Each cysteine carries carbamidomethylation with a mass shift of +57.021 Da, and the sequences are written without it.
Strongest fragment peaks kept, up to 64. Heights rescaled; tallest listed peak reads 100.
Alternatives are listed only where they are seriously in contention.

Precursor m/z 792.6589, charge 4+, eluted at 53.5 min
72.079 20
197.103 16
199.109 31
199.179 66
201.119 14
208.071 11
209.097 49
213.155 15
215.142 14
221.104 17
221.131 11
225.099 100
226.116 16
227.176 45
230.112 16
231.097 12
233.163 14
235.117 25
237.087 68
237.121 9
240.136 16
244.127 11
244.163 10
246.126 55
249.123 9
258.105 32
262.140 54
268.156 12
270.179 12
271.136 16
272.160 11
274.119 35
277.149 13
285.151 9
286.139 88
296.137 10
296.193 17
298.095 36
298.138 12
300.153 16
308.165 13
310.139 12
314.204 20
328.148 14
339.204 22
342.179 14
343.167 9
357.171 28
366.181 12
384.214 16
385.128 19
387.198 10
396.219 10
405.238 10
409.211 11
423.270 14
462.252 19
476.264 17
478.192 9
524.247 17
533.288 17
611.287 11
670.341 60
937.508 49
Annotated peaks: y2+ +DK = 262.140, y4+ +SL = 462.252, y5+ +A = 533.288, y6+ +H = 670.341, y9+ +PAV = 937.508, b2+ +LL = 227.176, b3+ +S = 314.204, b5+ +HC = 611.287, y2-H2O+ = 244.127, b3-H2O+ = 296.193, a2+ = 199.179, internal ASL = 272.160, internal PTE-H2O = 310.139, internal PTE = 328.148, internal SHC = 385.128, immonium V = 72.079
Potential peptides:
* LLSHCLLVTLACHHPTEFTPAVHASLDK (confidence 90%)
PTMs: only the fixed ones; Error: +0.3 ppm; Matched intensity: 30%; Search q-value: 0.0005; Order taken from the database: H4-C5, L6-T19, P20-V22, S25-L26, D27-K28

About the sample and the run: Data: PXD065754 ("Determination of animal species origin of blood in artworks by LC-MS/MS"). The sample: extract: tryptic peptide digest. enzyme=trypsin. Tandem mass spectra were obtained on timsTOF HT.